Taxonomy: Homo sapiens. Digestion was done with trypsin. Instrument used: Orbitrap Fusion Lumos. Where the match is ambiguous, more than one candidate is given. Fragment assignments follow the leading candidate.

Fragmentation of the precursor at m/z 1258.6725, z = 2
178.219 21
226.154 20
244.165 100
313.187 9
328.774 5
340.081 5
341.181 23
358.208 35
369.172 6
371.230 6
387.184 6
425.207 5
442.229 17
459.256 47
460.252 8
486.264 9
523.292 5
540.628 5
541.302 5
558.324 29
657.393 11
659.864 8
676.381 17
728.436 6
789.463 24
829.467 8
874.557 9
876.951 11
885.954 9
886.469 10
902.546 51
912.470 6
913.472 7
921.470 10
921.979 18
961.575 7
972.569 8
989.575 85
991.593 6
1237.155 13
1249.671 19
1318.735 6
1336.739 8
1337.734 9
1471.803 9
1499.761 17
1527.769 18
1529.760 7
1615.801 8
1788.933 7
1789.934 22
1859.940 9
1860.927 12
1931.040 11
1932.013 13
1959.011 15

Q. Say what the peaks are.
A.
m/z 244.165: y2 +PK
m/z 358.208: y3 +N
m/z 459.256: y4 +T
m/z 558.324: y5 +V
m/z 657.393: y6 +V
m/z 728.436: y7 +A
m/z 829.467: y8 +T
m/z 1527.769: y14
m/z 676.381: b6
m/z 789.463: b7 +L
m/z 902.546: b8 +L
m/z 989.575: b9 +S
m/z 1249.671: b11 +PY
m/z 1336.739: b12 +S
m/z 1499.761: b13 +Y
m/z 1788.933: b16 +STT
m/z 1859.940: b17 +A
m/z 1959.011: b18 +V
m/z 226.154: y2-H2O
m/z 341.181: y3-NH3
m/z 442.229: y4-NH3
m/z 541.302: y5-NH3
m/z 912.470: y17-NH3²⁺
m/z 972.569: b9-NH3
m/z 1318.735: b12-H2O
m/z 659.864: b12-H2O²⁺
m/z 885.954: b16-H2O²⁺
m/z 921.470: b17-H2O²⁺
m/z 921.979: b17-NH3²⁺
m/z 961.575: a9
m/z 371.230: internal TAVV
m/z 1337.734: b12 13C

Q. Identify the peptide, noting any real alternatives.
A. RYTIAALLSPYSYSTTAVVTNPK (0.99)

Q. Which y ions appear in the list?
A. y2, y3, y4, y5, y6, y7, y8 and y14.